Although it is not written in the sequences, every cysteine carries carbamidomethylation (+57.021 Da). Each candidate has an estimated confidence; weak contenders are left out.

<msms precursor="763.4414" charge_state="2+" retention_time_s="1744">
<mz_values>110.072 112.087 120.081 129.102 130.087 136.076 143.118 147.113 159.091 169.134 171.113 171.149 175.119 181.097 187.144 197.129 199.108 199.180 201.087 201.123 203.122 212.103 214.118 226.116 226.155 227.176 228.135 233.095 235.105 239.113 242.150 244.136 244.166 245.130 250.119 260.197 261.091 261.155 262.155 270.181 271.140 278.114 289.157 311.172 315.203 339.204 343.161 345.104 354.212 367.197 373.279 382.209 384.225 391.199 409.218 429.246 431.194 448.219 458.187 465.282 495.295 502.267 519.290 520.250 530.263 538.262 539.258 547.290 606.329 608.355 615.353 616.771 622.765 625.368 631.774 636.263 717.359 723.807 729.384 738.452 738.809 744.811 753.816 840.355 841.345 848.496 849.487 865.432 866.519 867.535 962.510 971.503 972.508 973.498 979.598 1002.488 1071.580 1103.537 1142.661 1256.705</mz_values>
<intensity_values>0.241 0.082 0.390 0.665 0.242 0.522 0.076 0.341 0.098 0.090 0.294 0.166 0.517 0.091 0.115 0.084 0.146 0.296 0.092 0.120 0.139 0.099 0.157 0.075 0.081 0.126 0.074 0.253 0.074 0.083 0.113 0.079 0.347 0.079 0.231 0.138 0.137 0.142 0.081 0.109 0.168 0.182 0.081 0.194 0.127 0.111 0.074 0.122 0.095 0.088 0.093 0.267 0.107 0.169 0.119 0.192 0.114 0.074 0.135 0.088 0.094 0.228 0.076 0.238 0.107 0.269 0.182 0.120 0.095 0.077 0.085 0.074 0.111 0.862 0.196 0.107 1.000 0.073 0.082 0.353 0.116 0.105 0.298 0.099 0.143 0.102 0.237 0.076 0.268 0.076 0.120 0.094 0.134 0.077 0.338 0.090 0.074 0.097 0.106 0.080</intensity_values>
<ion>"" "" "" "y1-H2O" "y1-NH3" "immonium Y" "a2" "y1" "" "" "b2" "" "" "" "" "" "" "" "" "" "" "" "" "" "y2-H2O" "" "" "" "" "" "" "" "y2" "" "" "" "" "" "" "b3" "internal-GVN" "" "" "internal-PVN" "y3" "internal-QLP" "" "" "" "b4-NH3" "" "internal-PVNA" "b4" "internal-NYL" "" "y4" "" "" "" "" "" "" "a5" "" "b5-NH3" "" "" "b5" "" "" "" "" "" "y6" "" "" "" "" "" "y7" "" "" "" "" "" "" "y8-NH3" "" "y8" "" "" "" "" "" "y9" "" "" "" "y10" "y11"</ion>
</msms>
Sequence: LGVNYLQLPVNAPK (0.99)
Precursor error: +1.2 ppm
Explained intensity: 39%
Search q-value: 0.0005

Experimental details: Proteolysis was carried out with trypsin. Instrument = Q Exactive.